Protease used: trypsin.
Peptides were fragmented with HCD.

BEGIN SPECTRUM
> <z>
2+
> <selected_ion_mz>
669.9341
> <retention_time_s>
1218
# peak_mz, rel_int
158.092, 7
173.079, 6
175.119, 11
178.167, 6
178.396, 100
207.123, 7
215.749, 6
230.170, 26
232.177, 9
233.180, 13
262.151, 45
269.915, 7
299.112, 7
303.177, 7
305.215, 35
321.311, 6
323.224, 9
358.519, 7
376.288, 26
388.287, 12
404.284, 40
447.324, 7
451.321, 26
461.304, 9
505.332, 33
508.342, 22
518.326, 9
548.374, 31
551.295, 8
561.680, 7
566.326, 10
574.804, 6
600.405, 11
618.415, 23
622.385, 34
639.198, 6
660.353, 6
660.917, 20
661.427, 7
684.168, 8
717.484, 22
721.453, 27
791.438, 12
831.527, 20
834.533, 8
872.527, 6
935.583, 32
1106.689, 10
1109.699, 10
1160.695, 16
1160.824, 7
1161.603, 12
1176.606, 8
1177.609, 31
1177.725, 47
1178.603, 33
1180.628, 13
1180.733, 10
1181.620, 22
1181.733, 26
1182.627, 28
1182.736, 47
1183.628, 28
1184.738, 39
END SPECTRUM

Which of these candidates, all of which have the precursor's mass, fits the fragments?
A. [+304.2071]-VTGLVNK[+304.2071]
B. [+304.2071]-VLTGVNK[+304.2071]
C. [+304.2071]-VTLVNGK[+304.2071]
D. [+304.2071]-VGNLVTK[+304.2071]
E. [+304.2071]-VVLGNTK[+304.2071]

The answer is C. The counts of b and y ions that match are 5 for A, 5 for B, 11 for C, 4 for D and 3 for E.

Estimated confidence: almost certain
Peak identities:
  404.284 b1+
  305.215 tag ion
  622.385 y3+
  505.332 b2+
  935.583 y6+
  721.453 y4+
  376.288 a1+
  451.321 y1+
  618.415 b3+
  508.342 y2+
  717.484 b4+
  831.527 b5+
  600.405 b3-H2O+
  834.533 y5+
  661.427 parent-NH3++